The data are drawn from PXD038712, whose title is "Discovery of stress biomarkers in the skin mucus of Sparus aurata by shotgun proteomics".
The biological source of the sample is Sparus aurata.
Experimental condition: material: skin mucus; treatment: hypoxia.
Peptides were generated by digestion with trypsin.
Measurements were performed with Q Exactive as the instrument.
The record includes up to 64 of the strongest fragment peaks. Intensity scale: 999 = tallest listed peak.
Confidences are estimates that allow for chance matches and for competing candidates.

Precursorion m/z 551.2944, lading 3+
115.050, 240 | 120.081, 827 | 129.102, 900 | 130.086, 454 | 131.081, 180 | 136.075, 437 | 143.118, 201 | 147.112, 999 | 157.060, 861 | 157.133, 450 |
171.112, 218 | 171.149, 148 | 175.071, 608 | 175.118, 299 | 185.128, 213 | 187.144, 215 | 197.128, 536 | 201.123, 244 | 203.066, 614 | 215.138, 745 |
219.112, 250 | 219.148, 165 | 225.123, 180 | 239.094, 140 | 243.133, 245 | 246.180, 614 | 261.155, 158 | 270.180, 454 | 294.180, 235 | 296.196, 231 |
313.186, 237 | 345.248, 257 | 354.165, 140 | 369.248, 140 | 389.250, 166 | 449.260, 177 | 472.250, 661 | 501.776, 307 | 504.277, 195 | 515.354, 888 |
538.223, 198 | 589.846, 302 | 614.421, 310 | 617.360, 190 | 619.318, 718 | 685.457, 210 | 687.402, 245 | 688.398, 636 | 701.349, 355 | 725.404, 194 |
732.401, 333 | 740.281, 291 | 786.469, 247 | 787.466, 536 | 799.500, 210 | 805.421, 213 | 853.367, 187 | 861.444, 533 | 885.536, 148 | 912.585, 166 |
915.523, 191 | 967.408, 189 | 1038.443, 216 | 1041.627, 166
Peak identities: 147.112 y1, 246.180 y2, 345.248 y3, 515.354 y5, 614.421 y6, 685.457 y7, 799.500 y8, 912.585 y9, 1041.627 y10, 589.846 y11^2, 725.404 y14^2, 203.066 b2, 740.281 b7, 853.367 b8, 967.408 b9, 1038.443 b10, 129.102 y1-18, 130.086 y1-17, 175.071 a2, 270.180 internal VGL, 369.248 internal VGLV
Peptide: SDDGVHEINAVGLVVK
Confidence: secure
Competing matches: none
Modified residues: none; Theoretical neutral mass: 1650.8577 Da; Error: +2.2 ppm; Bond coverage: 11 of 15; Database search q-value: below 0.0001; Taxon: Sparus aurata; Stretches of unproven order: S1-D2, D3-V5, G12-L13